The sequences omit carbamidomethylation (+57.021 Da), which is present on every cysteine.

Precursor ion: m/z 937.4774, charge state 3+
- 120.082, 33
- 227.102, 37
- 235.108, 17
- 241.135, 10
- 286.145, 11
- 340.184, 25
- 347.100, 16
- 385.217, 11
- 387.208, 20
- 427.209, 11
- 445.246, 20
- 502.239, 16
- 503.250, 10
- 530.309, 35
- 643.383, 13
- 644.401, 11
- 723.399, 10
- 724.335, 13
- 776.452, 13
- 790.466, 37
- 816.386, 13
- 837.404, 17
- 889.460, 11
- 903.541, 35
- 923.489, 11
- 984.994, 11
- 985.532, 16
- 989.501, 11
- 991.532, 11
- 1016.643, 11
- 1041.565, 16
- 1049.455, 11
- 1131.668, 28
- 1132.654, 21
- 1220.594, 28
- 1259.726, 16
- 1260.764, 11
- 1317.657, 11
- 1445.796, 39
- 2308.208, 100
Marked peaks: {"120.082": "Imm-F", "445.246": "b4", "724.335": "y6", "837.404": "y7", "1220.594": "y11"}
Matches: {"LPYAILFAIGGWSGGSPTNAIEAYDAR": "60%", "something else": "40%"}
Measured neutral mass: 2809.410 Da

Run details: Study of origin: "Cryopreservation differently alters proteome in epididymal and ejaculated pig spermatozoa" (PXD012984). The origin of the sample is Sus scrofa domesticus. Sample details: material: spermatozoa. Proteins were cut into peptides with trypsin. Spectra from TripleTOF 5600.